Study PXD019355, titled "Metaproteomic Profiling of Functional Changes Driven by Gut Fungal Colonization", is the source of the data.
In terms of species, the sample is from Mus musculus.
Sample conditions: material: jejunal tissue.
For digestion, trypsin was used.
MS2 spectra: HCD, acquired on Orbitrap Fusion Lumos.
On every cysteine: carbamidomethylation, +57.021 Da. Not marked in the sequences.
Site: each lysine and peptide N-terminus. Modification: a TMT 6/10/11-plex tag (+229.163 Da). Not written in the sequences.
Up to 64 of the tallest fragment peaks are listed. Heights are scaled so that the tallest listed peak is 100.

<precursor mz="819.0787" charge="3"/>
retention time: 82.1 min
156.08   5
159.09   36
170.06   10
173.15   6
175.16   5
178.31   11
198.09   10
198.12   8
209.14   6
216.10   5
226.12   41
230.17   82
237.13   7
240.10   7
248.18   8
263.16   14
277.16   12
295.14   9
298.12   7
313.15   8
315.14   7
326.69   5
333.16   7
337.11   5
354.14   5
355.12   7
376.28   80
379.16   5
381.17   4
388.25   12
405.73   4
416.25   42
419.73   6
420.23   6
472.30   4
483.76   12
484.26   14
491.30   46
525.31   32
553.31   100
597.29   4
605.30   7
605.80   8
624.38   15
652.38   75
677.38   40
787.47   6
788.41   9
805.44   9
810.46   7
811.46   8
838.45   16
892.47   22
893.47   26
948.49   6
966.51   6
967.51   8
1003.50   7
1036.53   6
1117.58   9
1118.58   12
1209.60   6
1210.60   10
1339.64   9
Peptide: WHVWQQDEPQSQWDK
Posterior probability: 0.99
Formula: C107[13C]8H161N27[15N]2O31
Theoretical neutral mass: 2454.2122 Da
Precursor mass error: +0.8 ppm
Backbone bonds with an ion: 12 of 14
Protein match: Apolipoprotein A-I (Apoa1, Q00623)
Species: Mus musculus
Neutral mass: 2454.214 Da
Residues the ladder does not order: Q6-D7, P9-Q10
Explained peaks: 159.09 immonium W | 198.09 internal QS-H2O | 198.12 internal PQ-CO | 209.14 internal HV-CO | 216.10 internal QS | 226.12 internal PQ | 230.17 intact tag | 237.13 internal HV | 277.16 b(2)++ | 295.14 internal PQS-H2O | 313.15 internal PQS | 315.14 internal WQ | 326.69 b(3)++ | 376.28 y(1) | 388.25 a(1) | 416.25 b(1) | 419.73 b(4)++ | 420.23 b(4)++ M+1 | 483.76 b(5)++ | 484.26 b(5)++ M+1 | 491.30 y(2) | 525.31 a(2) | 553.31 b(2) | 605.30 b(7)++ | 605.80 b(7)++ M+1 | 624.38 a(3) | 652.38 b(3) | 677.38 y(3) | 788.41 y(4)-NH3 | 805.44 y(4) | 810.46 a(4) | 838.45 b(4) | 892.47 y(5) | 966.51 b(5) | 1003.50 y(6)-NH3 | 1117.58 y(7) | 1118.58 y(7) M+1 | 1209.60 b(7)